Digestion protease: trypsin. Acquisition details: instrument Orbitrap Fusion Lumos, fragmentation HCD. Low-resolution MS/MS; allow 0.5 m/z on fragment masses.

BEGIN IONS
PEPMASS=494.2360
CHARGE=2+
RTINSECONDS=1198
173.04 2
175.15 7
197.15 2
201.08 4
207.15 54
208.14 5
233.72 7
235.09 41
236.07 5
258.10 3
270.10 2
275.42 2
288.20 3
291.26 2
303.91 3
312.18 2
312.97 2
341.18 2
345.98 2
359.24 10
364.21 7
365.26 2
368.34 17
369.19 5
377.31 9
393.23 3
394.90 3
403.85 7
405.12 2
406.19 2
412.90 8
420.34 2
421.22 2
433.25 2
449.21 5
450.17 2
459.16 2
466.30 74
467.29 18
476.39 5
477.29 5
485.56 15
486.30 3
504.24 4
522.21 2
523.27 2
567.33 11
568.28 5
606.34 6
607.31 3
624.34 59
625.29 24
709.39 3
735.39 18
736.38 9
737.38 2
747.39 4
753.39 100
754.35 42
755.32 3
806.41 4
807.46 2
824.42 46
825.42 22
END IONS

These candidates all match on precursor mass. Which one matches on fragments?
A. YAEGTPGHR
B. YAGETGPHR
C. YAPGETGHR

Answer: A
Ion types: b and y; matched: 16 for A, 12 for B and 9 for C.

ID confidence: 0.99
Ion assignments: y1 at 175.15; a2 at 207.15; b2 at 235.09; y2 at 312.18; b3 at 364.21; b3 M+1 at 365.26; y7-H2O²⁺ at 368.34; y3 at 369.19; y7²⁺ at 377.31; a4 at 393.23; b4 at 421.22; y4-NH3 at 449.21; y4-NH3 M+1 at 450.17; y4 at 466.30; y4 M+1 at 467.29; precursor-H2O²⁺ at 485.56; b5-H2O at 504.24; b5 at 522.21; y5 at 567.33; y5 M+1 at 568.28; y6-H2O at 606.34; y6 at 624.34; y6 M+1 at 625.29; y7-H2O at 735.39; y7 at 753.39; y7 M+1 at 754.35; y8-H2O at 806.41; y8 at 824.42; y8 M+1 at 825.42